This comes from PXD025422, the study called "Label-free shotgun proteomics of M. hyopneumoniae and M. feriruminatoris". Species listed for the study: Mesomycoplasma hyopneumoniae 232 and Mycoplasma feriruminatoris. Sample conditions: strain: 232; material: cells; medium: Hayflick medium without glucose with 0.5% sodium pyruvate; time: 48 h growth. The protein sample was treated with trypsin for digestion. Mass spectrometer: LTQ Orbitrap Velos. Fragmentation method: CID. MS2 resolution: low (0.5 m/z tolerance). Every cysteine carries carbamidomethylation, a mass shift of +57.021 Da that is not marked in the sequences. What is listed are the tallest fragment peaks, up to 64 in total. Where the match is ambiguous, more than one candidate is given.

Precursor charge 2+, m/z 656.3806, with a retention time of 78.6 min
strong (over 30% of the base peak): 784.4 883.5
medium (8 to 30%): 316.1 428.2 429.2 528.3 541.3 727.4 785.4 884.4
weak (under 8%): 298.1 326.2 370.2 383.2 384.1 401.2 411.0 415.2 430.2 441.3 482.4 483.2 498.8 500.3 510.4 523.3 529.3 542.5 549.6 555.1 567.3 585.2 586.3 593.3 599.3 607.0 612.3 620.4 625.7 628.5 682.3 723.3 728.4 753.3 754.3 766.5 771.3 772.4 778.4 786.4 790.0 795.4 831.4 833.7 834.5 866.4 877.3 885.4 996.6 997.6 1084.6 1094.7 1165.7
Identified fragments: 428.2 y4, 541.3 y5 +L, 612.3 y6 +A, 727.4 y7 +N(+0.98), 784.4 y8 +G, 883.5 y9 +V, 996.6 y10 +L, 316.1 b3 +SDI, 429.2 b4 +L, 528.3 b5 +V, 585.2 b6 +G, 771.3 b8 +N(+0.98)A, 884.4 b9 +L, 1094.7 b11 +PL, 1165.7 b12 +A, 510.4 b5-H2O, 567.3 b6-H2O, 753.3 b8-H2O, 401.2 a4, 500.3 a5, 430.2 b4 iso1, 529.3 b5 iso1, 586.3 b6 iso1, 728.4 y7 iso1, 772.4 b8 iso1, 785.4 y8 iso1, 885.4 b9 iso1, 997.6 y10 iso1
ID: SDILVGN(+0.98)ALPLAK
Est. probability: 0.98
Mods: deamidation on N7; Elemental formula: C59H102N14O19; Theoretical neutral mass: 1310.7446 Da; Cleavages seen: 9 of 12; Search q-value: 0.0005; Taxon: Mesomycoplasma hyopneumoniae; Stretches of unproven order: S1-I3, P10-L11